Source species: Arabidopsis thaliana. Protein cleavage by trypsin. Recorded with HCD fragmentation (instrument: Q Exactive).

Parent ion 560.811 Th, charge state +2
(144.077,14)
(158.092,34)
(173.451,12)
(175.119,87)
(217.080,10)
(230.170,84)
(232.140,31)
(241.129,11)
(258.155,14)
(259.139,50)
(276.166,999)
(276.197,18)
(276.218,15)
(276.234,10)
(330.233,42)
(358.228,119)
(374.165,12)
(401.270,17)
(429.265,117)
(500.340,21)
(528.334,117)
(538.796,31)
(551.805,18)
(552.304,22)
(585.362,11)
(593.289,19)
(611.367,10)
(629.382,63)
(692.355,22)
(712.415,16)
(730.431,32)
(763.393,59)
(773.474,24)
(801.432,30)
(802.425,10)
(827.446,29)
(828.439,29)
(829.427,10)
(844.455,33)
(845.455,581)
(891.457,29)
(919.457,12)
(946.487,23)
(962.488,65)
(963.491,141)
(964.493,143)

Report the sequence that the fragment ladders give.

Given a precursor m/z of 560.811 and a charge of 2+, the neutral mass equals 1119.607 Da.

y ladder (C-terminus first), start = water + proton (19.018):
y1 175.119: +156.101 = R
y2 276.166: +101.047 = T
y? 593.289: +317.123 = a gap that could be M + W
y? 692.355: +99.066 = V
y? 763.393: +71.038 = A
Gap between the last y ion and the whole peptide (MH+): 357.22 = Q with the terminal +229.16

b series, read from the N-terminus, beginning at a proton (1.007):
b1 358.228: +357.221 = Q with the terminal +229.16
b2 429.265: +71.037 = A
b3 528.334: +99.069 = V
b4 629.382: +101.048 = T
b5 730.431: +101.049 = T
b6 845.455: +115.024 = D
How far from the last b ion to MH+ minus water? 257.15 = a gap that could be R + T

The matched peptide reads [TMT6plex]-QAVTTDTR and has a calculated mass of 1119.609 Da.

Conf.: 0.99
Peak assignments:
y1 175.119
y2 276.166
y5 593.289
y6 692.355
y7 763.393
b1 358.228
b2 429.265
b3 528.334
b4 629.382
b5 730.431
b6 845.455
y1-NH3 158.092
y2-H2O 258.155
y2-NH3 259.139
y3-NH3 374.165
b4-H2O 611.367
b5-H2O 712.415
b6-H2O 827.446
a1 330.233
a2 401.270
a3 500.340
precursor-H2O^2+ 551.805
int(TD) 217.080
whole tag 230.170
precursor-H2O^2+ isotope 552.304